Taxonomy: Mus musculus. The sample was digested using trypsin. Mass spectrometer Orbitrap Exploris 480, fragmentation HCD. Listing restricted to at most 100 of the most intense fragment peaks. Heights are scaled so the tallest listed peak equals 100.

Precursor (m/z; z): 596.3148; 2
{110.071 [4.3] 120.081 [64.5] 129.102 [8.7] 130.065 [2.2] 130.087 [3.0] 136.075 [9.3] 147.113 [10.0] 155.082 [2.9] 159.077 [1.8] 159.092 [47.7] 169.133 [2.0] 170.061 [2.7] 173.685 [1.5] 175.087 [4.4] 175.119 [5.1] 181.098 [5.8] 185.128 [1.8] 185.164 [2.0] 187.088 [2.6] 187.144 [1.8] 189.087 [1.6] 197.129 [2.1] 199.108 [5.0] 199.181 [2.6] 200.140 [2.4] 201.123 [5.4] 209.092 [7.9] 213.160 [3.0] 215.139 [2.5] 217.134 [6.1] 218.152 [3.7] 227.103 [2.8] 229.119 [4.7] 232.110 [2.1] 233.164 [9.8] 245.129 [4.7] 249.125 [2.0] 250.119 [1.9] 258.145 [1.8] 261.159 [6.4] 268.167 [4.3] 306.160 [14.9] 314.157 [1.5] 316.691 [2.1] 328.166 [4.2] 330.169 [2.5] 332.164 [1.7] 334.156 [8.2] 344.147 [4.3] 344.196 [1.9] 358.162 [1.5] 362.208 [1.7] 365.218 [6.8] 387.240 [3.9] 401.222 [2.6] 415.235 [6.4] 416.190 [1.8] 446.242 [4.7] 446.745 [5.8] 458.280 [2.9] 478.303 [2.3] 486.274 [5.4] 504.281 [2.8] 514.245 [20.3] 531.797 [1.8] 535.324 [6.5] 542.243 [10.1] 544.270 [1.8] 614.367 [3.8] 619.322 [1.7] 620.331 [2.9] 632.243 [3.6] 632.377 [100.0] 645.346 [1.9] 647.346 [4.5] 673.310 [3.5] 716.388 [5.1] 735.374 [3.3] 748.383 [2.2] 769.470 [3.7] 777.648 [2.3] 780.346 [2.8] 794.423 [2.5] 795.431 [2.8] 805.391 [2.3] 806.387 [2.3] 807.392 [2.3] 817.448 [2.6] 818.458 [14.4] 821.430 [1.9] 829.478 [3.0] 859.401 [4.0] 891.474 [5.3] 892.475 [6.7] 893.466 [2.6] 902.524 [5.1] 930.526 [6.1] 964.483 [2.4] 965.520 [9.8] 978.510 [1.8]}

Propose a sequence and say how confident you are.
1) EPFWPGLFAK | 99%

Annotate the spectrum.
147.113 y_1; 218.152 y_2; 365.218 y_3; 478.303 y_4; 535.324 y_5; 268.167 y_5 2+; 632.377 y_6; 316.691 y_6 2+; 818.458 y_7; 965.520 y_8; 531.797 y_9 2+; 227.103 b_2; 129.102 y_1-H2O; 130.087 y_1-NH3; 200.140 y_2-H2O; 201.123 y_2-NH3; 401.222 y_7-NH3 2+; 209.092 b_2-H2O; 542.243 b_4-H2O; 199.108 a_2; 155.082 int(PG); 217.134 int(PF-CO); 233.164 int(LF-CO); 245.129 int(PF); 261.159 int(LF); 306.160 int(FW-CO); 334.156 int(FW); 415.235 int(PGLF); 486.274 int(PGLFA); 120.081 immonium F; 159.092 immonium W

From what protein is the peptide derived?
Large ribosomal subunit protein P1 (Rplp1, P47955), residues 40 to 49.

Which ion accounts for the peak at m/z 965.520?
That's y_8 at m/z 965.520, in other words the last 8 residues (FWPGLFAK), charge 1+.